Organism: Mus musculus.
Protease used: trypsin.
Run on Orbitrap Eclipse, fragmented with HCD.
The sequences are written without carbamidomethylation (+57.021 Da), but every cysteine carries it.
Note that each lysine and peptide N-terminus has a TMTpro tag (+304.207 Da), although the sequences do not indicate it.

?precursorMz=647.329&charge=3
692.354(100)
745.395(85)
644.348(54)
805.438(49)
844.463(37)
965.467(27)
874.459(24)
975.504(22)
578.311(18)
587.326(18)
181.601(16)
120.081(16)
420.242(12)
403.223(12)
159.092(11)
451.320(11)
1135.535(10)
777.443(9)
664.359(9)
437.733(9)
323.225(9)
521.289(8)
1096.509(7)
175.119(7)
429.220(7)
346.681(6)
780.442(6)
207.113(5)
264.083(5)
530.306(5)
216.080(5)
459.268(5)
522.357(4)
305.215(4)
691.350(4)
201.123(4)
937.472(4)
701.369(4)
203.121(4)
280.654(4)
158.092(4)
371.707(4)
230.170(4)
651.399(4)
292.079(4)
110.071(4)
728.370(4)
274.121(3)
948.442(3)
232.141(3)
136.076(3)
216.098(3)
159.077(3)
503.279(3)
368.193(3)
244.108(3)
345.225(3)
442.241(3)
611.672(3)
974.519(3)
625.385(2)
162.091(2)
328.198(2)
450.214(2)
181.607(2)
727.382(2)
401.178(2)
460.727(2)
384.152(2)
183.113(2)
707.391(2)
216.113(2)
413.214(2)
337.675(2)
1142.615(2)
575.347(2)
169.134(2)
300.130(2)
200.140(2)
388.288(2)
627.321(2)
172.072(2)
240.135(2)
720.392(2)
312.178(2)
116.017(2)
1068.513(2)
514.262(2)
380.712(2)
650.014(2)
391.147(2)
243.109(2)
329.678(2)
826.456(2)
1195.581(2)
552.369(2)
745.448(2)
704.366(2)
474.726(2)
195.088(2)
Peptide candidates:
  DTGNLCMVTGGANLGR: 0.99
Modifications: only the fixed ones
Molecular formula: C72[13C]7H135N23[15N]2O27S2
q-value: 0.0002
Specificity: one end was not made by the enzyme
Annotated peaks:
ion	m/z
y1-NH3	158.092
internal TG	159.077
internal GN	172.072
y1	175.119
internal VT-H2O	183.113
internal VT	201.123
internal TGG	216.098
y2	232.141
internal GAN	243.109
internal CM-CO	264.083
internal LC	274.121
internal CM	292.079
internal GGAN	300.130
tag ion	305.215
y3-NH3	328.198
y3	345.225
internal CMV	391.147
b1	420.242
y4-NH3	442.241
y4	459.268
b2-H2O	503.279
b2	521.289
y5	530.306
b3	578.311
y6	587.326
y7-NH3	627.321
y7	644.348
a4	664.359
b4	692.354
y8-H2O	727.382
y8-NH3	728.370
y8	745.395
a5	777.443
b5	805.438
y9-H2O	826.456
y9	844.463
a6	937.472
b6-NH3	948.442
b6	965.467
y10	975.504
a7	1068.513
b7	1096.509
y11	1135.535
b8	1195.581